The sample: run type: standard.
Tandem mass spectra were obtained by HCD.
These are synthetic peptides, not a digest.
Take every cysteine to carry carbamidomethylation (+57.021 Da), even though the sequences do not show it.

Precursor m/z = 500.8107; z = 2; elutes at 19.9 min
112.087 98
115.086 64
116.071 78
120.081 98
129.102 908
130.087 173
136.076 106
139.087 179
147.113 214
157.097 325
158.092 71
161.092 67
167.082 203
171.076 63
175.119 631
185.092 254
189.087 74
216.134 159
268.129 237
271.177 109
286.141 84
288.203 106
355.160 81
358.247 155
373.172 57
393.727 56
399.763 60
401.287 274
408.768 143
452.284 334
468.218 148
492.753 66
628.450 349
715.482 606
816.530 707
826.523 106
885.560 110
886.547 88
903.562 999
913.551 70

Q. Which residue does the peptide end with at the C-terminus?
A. Arginine (R)

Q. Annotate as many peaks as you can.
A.
175.119: y1 +R
288.203: y2 +L
401.287: y3 +I
628.450: y5 +KV
715.482: y6 +S
358.247: y6++
816.530: y7 +T
408.768: y7++
903.562: y8 +S
452.284: y8++
185.092: b2 +PS
286.141: b3 +T
373.172: b4 +S
158.092: y1-NH3
271.177: y2-NH3
399.763: y7-H2O++
167.082: b2-H2O
268.129: b3-H2O
355.160: b4-H2O
157.097: a2
161.092: internal ST-CO
171.076: internal ST-H2O
189.087: internal ST
216.134: internal SK
112.087: imm R-NH3

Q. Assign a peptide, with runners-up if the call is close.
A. PSTSKVILR, probability 99%

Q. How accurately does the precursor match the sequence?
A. Calc. m/z 500.8111, error -0.8 ppm.

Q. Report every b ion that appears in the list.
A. b2, b3 and b4.